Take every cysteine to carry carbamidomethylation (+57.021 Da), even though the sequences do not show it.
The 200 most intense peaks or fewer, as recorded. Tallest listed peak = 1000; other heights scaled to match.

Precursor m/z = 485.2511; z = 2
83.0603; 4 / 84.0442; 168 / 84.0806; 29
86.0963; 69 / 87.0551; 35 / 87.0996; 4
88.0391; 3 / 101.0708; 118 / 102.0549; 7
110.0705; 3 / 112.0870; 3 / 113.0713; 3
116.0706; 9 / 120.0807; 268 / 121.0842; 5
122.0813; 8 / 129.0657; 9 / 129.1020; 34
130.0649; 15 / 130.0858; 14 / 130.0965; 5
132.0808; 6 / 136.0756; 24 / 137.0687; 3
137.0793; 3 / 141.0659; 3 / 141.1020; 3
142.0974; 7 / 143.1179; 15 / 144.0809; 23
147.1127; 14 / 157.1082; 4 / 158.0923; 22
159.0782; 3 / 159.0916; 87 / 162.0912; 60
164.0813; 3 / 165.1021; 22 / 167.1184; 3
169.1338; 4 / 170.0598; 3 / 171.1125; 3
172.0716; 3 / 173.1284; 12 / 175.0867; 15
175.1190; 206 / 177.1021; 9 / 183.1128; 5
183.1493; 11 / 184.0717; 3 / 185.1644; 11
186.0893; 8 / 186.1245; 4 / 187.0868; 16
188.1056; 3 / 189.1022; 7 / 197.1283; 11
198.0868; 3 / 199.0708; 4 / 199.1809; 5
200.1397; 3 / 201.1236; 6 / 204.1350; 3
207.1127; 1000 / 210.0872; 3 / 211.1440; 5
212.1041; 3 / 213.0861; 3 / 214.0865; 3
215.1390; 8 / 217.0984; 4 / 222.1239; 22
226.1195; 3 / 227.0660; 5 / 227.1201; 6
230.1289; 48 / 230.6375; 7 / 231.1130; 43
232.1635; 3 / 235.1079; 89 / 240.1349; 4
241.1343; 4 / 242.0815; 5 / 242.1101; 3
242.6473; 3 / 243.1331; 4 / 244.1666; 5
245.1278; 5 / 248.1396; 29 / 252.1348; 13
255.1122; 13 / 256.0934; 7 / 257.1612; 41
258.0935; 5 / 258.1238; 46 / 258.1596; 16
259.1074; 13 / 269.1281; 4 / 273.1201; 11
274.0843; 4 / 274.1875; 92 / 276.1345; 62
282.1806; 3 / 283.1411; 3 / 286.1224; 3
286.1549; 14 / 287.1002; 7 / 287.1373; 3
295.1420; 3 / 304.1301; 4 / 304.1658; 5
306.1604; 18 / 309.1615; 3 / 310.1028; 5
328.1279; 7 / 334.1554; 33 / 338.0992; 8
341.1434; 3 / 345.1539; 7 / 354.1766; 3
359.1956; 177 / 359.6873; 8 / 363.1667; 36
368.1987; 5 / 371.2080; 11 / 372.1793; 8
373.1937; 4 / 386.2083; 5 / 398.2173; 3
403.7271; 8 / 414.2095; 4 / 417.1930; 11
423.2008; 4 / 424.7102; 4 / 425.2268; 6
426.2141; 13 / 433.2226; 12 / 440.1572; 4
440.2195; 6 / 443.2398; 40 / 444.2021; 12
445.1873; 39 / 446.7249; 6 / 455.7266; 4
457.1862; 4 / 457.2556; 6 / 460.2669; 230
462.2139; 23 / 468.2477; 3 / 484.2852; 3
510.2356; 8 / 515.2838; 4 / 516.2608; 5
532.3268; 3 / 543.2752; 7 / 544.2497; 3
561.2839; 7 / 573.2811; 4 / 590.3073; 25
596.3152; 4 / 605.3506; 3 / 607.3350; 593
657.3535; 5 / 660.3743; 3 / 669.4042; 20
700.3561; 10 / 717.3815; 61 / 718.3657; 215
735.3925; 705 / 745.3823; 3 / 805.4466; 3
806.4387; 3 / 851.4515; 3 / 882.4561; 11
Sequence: SFQFWVR
Reliability: 99%
Modified residues: none | Explained intensity: 74% | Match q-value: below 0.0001 | Source protein: Protein kinase domain-containing protein (KIW84_041996, A0A9D4XA35) | Protein positions: 27-33
Assignments: {"207.1127": "a2", "735.3925": "y5", "607.3350": "y4", "120.0807": "immonium F", "460.2669": "y3", "718.3657": "y5-NH3", "175.1190": "y1", "84.0442": "immonium Q-NH3", "101.0708": "immonium Q", "274.1875": "y2", "235.1079": "b2", "159.0916": "immonium W", "276.1345": "internal FQ", "257.1612": "y2-NH3", "443.2398": "y3-NH3", "363.1667": "b3", "334.1554": "internal FW", "248.1396": "internal FQ-CO", "590.3073": "y4-NH3", "462.2139": "internal QFW", "158.0923": "y1-NH3", "306.1604": "internal FW-CO", "258.1596": "internal WV-CO", "286.1549": "internal WV", "433.2226": "y6-NH3(2+)", "882.4561": "y6", "510.2356": "b4", "359.6873": "y5-NH3(2+)", "345.1539": "b3-H2O", "561.2839": "internal QFWV", "121.0842": "immonium F iso1", "368.1987": "y5(2+)", "423.2008": "internal FQF", "217.0984": "b2-H2O", "157.1082": "y1-H2O", "112.0870": "immonium R-NH3"}

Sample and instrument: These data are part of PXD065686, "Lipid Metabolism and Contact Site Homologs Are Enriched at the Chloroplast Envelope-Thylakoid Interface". Sample organism: Lathyrus oleraceus. The proteins were cleaved with trypsin. What were the spectra measured on? Orbitrap Eclipse.